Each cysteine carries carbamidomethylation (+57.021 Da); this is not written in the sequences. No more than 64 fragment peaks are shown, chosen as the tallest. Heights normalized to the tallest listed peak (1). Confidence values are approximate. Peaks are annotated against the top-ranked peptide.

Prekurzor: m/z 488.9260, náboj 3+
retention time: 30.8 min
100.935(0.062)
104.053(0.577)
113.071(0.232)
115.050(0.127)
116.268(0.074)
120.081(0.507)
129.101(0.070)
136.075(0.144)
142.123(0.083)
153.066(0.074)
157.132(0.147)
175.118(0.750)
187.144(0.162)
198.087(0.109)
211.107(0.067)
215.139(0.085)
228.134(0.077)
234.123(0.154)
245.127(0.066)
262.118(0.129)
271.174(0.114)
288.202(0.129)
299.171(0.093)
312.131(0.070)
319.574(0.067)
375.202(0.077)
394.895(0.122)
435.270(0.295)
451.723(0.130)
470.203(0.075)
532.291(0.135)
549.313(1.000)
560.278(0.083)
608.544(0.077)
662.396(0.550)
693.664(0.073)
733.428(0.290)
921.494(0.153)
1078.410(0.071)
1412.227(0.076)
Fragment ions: Imm-M at 104.05 | b2 at 115.05 | Imm-F at 120.08 | y1 at 175.12 | TL-CO internal at 187.14 | TL internal at 215.14 | LN internal at 228.13 | NF-CO internal at 234.12 | NF internal at 262.12 | y2-NH3 at 271.17 | y2 at 288.20 | ALN internal at 299.17 | b4-H2O at 312.13 | LNF internal at 375.20 | y3 at 435.27 | y4-NH3 at 532.29 | y4 at 549.31 | y5 at 662.40 | y6 at 733.43 | y8 at 921.49
Rank 1: GGNTLTGMALNFIR [firm]
Modifications: none | Precursor error: +0.5 ppm | Intensity explained: 74% | Organism: Homo sapiens

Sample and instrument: Derived from Homo sapiens. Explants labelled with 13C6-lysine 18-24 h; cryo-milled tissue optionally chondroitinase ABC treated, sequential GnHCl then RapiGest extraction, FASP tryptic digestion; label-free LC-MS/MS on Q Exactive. The sample: material: normal palmar fascia explant tissue; clinical group: normal (carpal tunnel surgery control). Digest: trypsin. Data were collected on Q Exactive.